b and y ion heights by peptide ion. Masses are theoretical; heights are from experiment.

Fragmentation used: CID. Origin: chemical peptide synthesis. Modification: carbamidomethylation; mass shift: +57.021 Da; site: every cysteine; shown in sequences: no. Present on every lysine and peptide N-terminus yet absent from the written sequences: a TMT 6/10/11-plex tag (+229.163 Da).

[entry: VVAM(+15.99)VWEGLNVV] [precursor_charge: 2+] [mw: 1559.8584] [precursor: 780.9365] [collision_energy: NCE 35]
MZ  intensity %  annotation
501.303  33  y5
630.346  67  y6
745.448  100  b5
931.527  100  b6
1060.570  100  b7
1117.591  33  b8
1230.675  100  b9

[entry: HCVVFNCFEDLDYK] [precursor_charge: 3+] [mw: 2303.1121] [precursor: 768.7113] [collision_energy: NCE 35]
MZ  intensity %  annotation
313.668  2  b3 2+
363.202  3  b4 2+
367.229  2  b1
376.276  20  y1
436.736  4  b5 2+
493.758  9  b6 2+
506.263  2  y6 2+
527.260  4  b2
539.339  55  y2
573.773  16  b7 2+
579.798  3  y7 2+
626.328  12  b3
647.307  9  b8 2+
654.366  65  y3
659.813  4  y8 2+
711.828  44  b9 2+
716.834  3  y9 2+
725.397  27  b4
790.369  3  y10 2+
825.884  49  b11 2+
839.903  1  y11 2+
872.465  15  b5
882.477  26  y5
883.397  100  b12 2+
964.929  32  b13 2+
986.508  11  b6
1011.520  14  y6
1146.539  4  b7
1158.588  6  y7
1293.607  2  b8

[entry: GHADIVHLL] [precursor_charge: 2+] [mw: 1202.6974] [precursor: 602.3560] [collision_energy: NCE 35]
MZ  intensity %  annotation
305.661  1  b4 2+
362.203  4  b5 2+
382.245  8  y3
411.737  5  b6 2+
480.267  100  b7 2+
536.809  66  b8 2+
594.397  4  y5
610.315  12  b4
723.399  8  b5
822.467  37  b6
959.526  2  b7

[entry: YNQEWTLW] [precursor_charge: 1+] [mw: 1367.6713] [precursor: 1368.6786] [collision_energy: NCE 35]
MZ  intensity %  annotation
393.234  2  b1
507.276  12  b2
635.335  24  b3
764.378  100  b4
950.457  73  b5
976.452  2  y7
1051.505  100  b6
1164.589  100  b7

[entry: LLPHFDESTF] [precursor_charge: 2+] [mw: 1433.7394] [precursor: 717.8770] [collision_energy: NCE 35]
MZ  intensity %  annotation
267.134  1  y2
343.254  8  b1
419.263  9  b5 2+
456.338  30  b2
476.776  48  b6 2+
541.298  100  b7 2+
553.391  6  b3
584.814  40  b8 2+
598.235  2  y5
635.337  10  b9 2+
690.450  26  b4
745.304  3  y6
837.518  13  b5
882.363  1  y7
952.545  7  b6
979.416  15  y8
1081.588  5  b7
1092.500  2  y9
1168.620  2  b8

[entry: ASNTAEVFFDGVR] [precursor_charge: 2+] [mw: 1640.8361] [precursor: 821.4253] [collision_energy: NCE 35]
MZ  intensity %  annotation
301.207  7  b1
331.209  62  y3
388.239  4  b2
446.236  2  y4
502.282  7  b3
520.264  1  y9 2+
593.304  3  y5
603.330  8  b4
674.367  10  b5
740.373  8  y6
803.410  41  b6
839.441  17  y7
902.478  30  b7
968.484  6  y8
1039.521  11  y9
1049.547  19  b8
1140.568  7  y10
1196.615  7  b9
1254.611  7  y11
1311.642  100  b10
1341.643  18  y12
1368.663  4  b11
1467.732  8  b12

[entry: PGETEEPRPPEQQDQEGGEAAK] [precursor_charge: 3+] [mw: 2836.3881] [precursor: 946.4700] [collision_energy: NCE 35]
MZ  intensity %  annotation
376.276  8  y1
384.244  2  b2
447.313  5  y2
513.287  12  b3
518.350  11  y3
563.291  5  b8 2+
614.335  4  b4
647.393  2  y4
695.344  5  y11 2+
704.414  5  y5
724.865  16  b11 2+
743.377  22  b5
761.435  27  y6
788.894  5  b12 2+
852.923  4  b13 2+
856.918  20  y14 2+
872.420  86  b6
890.478  6  y7
910.437  89  b14 2+
934.969  3  y15 2+
974.466  11  b15 2+
983.495  100  y16 2+
1018.537  43  y8
1038.987  31  b16 2+
1048.016  15  y17 2+
1112.538  6  y18 2+
1125.574  6  b8
1133.564  4  y9
1160.530  20  b19 2+
1163.061  23  y19 2+
1196.049  11  b20 2+
1227.583  2  y20 2+
1231.567  11  b21 2+
1256.094  6  y21 2+
1261.622  3  y10
1389.681  4  y11
1448.722  4  b11
1712.829  6  y14
1819.866  3  b14
1965.983  2  y16

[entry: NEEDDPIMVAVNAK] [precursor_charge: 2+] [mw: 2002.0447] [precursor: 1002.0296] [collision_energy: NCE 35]
MZ  intensity %  annotation
344.213  2  b1
376.276  7  y1
447.313  5  y2
473.256  6  b2
561.356  11  y3
602.298  7  b3
660.424  9  y4
717.325  35  b4
731.461  19  y5
830.530  9  y6
832.352  100  b5
929.405  3  b6
961.570  13  y7
1042.489  9  b7
1074.654  2  y8
1171.707  80  y9
1173.530  12  b8
1272.598  11  b9
1286.734  25  y10
1343.635  7  b10
1401.761  4  y11
1442.703  6  b11
1530.803  3  y12
1556.746  3  b12
1627.783  2  b13
1659.846  1  y13

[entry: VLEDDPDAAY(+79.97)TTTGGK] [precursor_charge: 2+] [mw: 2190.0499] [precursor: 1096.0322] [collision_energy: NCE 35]
MZ  intensity %  annotation
329.239  2  b1
376.276  2  y1
433.297  2  y2
442.323  4  b2
490.319  4  y3
571.365  8  b3
591.366  3  y4
686.392  29  b4
692.414  3  y5
793.462  5  y6
801.419  100  b5
898.472  1  b6
1013.499  30  b7
1036.491  5  y7
1084.536  1  b8
1107.528  3  y8
1155.573  3  b9
1178.566  31  y9
1293.593  9  y10
1390.645  72  y11
1398.603  2  b10
1505.672  12  y12
1620.699  4  y13
1862.826  3  y15

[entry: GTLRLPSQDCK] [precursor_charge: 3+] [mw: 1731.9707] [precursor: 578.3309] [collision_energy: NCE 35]
MZ  intensity %  annotation
287.192  2  b1
329.216  19  b4 2+
376.276  15  y1
385.758  6  b5 2+
388.239  6  b2
477.800  6  b7 2+
482.242  15  y6 2+
501.323  9  b3
536.306  98  y2
538.784  6  y7 2+
541.830  9  b8 2+
599.343  100  b9 2+
616.835  6  y8 2+
651.333  26  y3
657.424  4  b4
673.377  4  y9 2+
679.358  8  b10 2+
723.900  6  y10 2+
770.509  4  b5
779.392  34  y4
866.424  8  y5
867.561  4  b6
963.477  17  y6
1076.561  4  y7
1197.679  6  b9

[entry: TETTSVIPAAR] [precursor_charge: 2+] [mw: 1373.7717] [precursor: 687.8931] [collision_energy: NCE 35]
MZ  intensity %  annotation
246.156  1  y2
317.193  2  y3
331.218  13  b1
357.219  3  y7 2+
414.246  32  y4
458.267  1  y9 2+
460.260  34  b2
522.788  2  y10 2+
527.330  14  y5
561.308  13  b3
626.398  12  y6
662.356  9  b4
713.430  16  y7
749.388  17  b5
814.478  23  y8
848.456  50  b6
915.526  52  y9
961.540  100  b7
1044.568  28  y10
1129.630  8  b9
1200.667  17  b10